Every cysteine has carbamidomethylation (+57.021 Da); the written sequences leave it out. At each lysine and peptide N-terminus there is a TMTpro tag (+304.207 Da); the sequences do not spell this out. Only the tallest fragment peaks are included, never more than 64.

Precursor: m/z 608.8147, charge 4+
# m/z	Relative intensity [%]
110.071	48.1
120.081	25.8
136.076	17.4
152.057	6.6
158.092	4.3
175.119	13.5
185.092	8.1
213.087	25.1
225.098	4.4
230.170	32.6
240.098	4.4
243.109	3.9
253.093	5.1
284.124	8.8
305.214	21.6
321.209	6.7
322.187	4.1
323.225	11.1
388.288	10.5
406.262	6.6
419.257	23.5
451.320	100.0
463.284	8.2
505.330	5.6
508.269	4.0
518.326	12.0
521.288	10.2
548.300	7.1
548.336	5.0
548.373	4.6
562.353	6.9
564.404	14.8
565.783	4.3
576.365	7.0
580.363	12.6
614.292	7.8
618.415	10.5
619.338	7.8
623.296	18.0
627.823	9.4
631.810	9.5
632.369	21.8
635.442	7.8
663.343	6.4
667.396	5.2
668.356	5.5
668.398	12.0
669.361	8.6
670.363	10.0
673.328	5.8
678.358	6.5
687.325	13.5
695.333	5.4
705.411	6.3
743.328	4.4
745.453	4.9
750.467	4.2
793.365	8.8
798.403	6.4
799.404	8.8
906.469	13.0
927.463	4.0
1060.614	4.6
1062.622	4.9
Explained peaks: y1 +K = 451.320, y2 +I = 564.404, y3 +A = 635.442, y4 +D = 750.467, b4 = 678.358, b6 +LD = 906.469, b8^2 +HS = 565.783, b9^2 +D = 623.296, b10^2 +Q = 687.325, b12^2 +PD = 793.365, y3-17 = 618.415, b9-18^2 = 614.292, internal NGA = 243.109, internal PDA = 284.124, imm H = 110.071, whole tag = 305.214
Putative peptide: MNGALDHSDQPDPDAIK
Conf.: very strong, 98%
Mods: only the fixed ones | Theoretical neutral mass: 2431.2299 Da | Precursor error: -0.1 ppm | Bonds covered: 10 of 16 | Protein match: CUGBP Elav-like family member 2 (CELF2, O95319) | Location: 25-41 | Organism: Homo sapiens | Neutral mass: 2431.230 Da | Order not fixed by the main ion series: M1-A4, L5-D6, H7-S8, P11-D12

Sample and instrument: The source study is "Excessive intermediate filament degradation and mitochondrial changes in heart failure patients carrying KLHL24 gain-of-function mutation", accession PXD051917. Organism: Homo sapiens. The enzyme used for digestion was trypsin. Fragmentation by HCD; spectra measured on Orbitrap Exploris 480.